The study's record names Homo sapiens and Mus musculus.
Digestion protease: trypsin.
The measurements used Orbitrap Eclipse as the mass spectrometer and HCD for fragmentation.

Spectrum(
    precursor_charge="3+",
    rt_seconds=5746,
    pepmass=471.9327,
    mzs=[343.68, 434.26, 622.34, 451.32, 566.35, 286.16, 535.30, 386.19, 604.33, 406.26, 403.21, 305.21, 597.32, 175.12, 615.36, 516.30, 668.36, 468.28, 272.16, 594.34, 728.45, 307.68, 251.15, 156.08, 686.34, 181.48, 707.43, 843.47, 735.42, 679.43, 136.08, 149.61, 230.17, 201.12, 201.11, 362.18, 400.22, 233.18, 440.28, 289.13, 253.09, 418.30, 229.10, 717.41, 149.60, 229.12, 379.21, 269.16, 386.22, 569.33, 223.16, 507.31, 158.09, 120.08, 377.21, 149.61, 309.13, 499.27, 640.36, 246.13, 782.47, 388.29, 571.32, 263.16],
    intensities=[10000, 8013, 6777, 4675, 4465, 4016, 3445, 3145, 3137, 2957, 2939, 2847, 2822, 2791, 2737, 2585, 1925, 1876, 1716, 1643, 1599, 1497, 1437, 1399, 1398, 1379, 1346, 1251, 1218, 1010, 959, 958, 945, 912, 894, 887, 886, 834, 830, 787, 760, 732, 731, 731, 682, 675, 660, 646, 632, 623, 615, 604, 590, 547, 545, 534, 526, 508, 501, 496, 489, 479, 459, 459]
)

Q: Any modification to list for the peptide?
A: Yep: a TMTpro tag on the N-terminus.

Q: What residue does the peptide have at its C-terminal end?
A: Arginine, i.e. R.

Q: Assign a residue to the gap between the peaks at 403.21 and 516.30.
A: Gap 113.09: leucine or isoleucine (L/I), residue mass 113.08.

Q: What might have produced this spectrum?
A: (tmtpro)-EHDLVLPMR
ID confidence: 0.99

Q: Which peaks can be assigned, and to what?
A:
343.68 b3^2
434.26 b1
286.16 b2^2
386.19 y3-NH3
406.26 a1
403.21 y3
305.21 whole tag
175.12 y1
615.36 y5
516.30 y4
728.45 y6
686.34 b3
843.47 y7
201.12 int(DL-CO)
201.11 int(PM-CO)
400.22 b4^2
289.13 y2-NH3
253.09 int(HD)
229.10 int(PM)
229.12 int(DL)
158.09 y1-NH3
499.27 y4-NH3
571.32 b2

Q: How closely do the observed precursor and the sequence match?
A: theoretical_mz=471.9330; error=-0.6 ppm.

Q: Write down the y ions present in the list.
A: y1, y3, y4, y5, y6 and y7.